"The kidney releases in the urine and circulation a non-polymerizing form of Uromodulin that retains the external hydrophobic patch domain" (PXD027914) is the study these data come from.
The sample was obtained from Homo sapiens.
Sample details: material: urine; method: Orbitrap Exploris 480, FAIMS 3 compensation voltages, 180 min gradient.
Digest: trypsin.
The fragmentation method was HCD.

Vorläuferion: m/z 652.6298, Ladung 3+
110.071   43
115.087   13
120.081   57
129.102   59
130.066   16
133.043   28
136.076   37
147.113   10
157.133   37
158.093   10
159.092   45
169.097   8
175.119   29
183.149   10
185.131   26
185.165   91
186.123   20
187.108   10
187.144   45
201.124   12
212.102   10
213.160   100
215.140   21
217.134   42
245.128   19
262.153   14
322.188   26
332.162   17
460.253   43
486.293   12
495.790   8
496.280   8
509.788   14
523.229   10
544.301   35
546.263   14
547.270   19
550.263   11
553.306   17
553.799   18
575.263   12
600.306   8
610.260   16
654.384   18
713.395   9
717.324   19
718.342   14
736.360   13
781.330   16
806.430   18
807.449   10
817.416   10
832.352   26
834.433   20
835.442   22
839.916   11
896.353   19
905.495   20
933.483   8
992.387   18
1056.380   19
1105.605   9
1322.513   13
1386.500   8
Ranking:
1) VIIPFSGWC(cam)DGNSNM(ox)SR - very high, 99%
PTMs: carbamidomethylation on C9 and oxidation on M15
Chemical formula: C83H126N24O27S2
Calculated monoisotopic mass: 1954.8666 Da
Bonds covered: 9 of 16
From protein: Plakophilin-1 (PKP1, Q13835)
Location: 379-395
Taxon: Homo sapiens
Measured neutral mass: 1954.868 Da
Stretches of unproven order: V1-I2, I3-F5, S6-W8, G11-N12, N14-M15
Fragment annotation:
120.081: F immonium
133.043: C(cam) immonium
158.093: y1-NH3
159.092: W immonium
175.119: y1
185.165: a2
213.160: b2
245.128: y2-NH3
262.153: y2
332.162: internal PFS
523.229: y4
546.263: y5-CH4SO
575.263: internal PFSGW
610.260: y5
717.324: y7-CH4SO
781.330: y7
832.352: y8-CH4SO
896.353: y8
992.387: y9-CH4SO
1056.380: y9
1322.513: y12-CH4SO
1386.500: y12